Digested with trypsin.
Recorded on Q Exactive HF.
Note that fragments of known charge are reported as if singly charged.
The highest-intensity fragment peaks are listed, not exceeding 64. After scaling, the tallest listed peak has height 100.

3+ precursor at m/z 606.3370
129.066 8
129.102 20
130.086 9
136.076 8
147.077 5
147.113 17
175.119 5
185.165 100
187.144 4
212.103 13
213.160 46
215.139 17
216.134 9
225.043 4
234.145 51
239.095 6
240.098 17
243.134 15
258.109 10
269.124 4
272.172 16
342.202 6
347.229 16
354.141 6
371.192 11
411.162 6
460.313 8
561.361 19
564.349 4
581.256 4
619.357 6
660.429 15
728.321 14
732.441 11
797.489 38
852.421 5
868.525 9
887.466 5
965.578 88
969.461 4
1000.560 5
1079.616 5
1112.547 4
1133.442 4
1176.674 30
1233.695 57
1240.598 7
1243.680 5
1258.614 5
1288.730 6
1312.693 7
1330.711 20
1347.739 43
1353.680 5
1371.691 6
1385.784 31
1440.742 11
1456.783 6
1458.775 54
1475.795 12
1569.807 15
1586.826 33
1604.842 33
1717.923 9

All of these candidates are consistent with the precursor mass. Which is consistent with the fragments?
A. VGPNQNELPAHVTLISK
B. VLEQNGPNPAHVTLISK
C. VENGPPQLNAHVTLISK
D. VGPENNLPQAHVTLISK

B, that is, VLEQNGPNPAHVTLISK. b and y ions that find a matching peak: 11 for A, 19 for B, 9 for C and 9 for D.

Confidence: almost certain
Annotation: y1-H2O 129.102; y1-NH3 130.086; y1 147.113; a2 185.165; int(TL-CO) 187.144; int(PN) 212.103; b2 213.160; int(TL) 215.139; y2-H2O 216.134; y2 234.145; int(EQ-H2O) 240.098; int(LE) 243.134; int(EQ) 258.109; int(NGP) 269.124; b3 342.202; y3 347.229; int(LEQ) 371.192; y4 460.313; y5 561.361; int(PAHVTL) 619.357; y6 660.429; y7 797.489; b8 852.421; y8 868.525; y9 965.578; y10 1079.616; y11 1176.674; y12 1233.695; y13-NH3 1330.711; y13 1347.739; y14-NH3 1458.775; y14 1475.795; y15-H2O 1586.826; y15 1604.842; y16 1717.923